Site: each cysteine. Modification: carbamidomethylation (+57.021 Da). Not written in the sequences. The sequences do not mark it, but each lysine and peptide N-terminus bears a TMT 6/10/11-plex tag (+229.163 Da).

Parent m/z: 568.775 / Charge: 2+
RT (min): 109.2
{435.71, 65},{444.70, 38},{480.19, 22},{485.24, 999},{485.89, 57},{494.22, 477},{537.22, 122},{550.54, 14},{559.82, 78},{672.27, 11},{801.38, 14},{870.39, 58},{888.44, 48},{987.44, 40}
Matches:
  ANAGEESVM, probability 0.90
PTMs: only the fixed ones; Chemical formula: C43[13C]4H78N11[15N]O18S; Calculated monoisotopic mass: 1135.5382 Da; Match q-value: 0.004; Precursor neutral mass: 1135.535 Da; Specificity: one end was not made by the enzyme; Order taken from the database: A1-E5
Interpreted peaks:
559.82 → precursor-H2O^2
870.39 → b7-H2O
888.44 → b7
987.44 → b8
801.38 → b6
672.27 → b5

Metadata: Species of origin: Rattus norvegicus. Recorded for this sample: strain: Han Wistar (RjHan:WI); time: 12 weeks on diet; diet: CDAA and CSAA animals mixed in one TMT plex. enzyme=trypsin. The spectra come from Orbitrap Fusion Lumos, and fragmentation was by CID. Low-resolution MS/MS; allow 0.5 m/z on fragment masses.